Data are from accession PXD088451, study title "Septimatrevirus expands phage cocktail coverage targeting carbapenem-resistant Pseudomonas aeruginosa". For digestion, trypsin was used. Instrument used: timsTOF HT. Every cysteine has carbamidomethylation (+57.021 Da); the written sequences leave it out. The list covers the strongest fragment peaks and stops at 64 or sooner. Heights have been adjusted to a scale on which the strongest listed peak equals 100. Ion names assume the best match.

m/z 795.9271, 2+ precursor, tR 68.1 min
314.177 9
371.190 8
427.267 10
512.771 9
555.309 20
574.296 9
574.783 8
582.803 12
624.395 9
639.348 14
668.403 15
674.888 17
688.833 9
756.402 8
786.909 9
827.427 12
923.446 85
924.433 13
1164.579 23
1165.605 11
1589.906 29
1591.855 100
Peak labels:
* 314.177 = b3
* 427.267 = b4
* 555.309 = b5
* 574.296 = y9-NH3²⁺
* 582.803 = y9²⁺
* 639.348 = y10²⁺
* 668.403 = b6
* 786.909 = precursor-H2O²⁺
* 923.446 = y7
* 1164.579 = y9
Assignment: ALEIQLPAEHWQR
Probability: 90%
Modifications: none
Error: +5.2 ppm
Cleavages seen: 4 of 12
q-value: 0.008
Order taken from the database: A1-E3, P7-R13